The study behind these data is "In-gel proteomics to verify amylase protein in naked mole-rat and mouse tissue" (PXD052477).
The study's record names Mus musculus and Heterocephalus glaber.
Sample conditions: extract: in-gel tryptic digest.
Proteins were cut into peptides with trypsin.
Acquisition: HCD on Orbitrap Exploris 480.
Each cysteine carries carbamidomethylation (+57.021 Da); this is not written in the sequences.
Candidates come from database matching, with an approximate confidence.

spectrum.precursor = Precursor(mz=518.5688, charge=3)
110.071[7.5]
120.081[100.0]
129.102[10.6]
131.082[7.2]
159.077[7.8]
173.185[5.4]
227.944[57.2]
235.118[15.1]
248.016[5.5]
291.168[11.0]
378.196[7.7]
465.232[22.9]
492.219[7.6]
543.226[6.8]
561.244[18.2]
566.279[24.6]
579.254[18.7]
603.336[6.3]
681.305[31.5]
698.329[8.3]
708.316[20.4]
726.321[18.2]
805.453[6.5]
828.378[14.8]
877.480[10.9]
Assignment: HPGEASFFDTSSSGK - 0.99
Modified residues: none; Formula: C67H96N18O25; Calculated monoisotopic mass: 1552.6794 Da; Precursor mass error: +3.3 ppm; Explained intensity: 78%; Neutral mass: 1552.685 Da; Order not shown by the fragments: H1-P2, G3-A5, S13-K15
Assignments: 110.071 (imm. H) | 120.081 (imm. F) | 129.102 (y_1-H2O) | 131.082 (AS-CO internal) | 159.077 (AS internal) | 235.118 (b_2) | 291.168 (y_3) | 378.196 (y_4) | 465.232 (y_5) | 492.219 (b_5) | 561.244 (b_6-H2O) | 566.279 (y_6) | 579.254 (b_6) | 681.305 (y_7) | 698.329 (a_7) | 708.316 (b_7-H2O) | 726.321 (b_7) | 828.378 (y_8)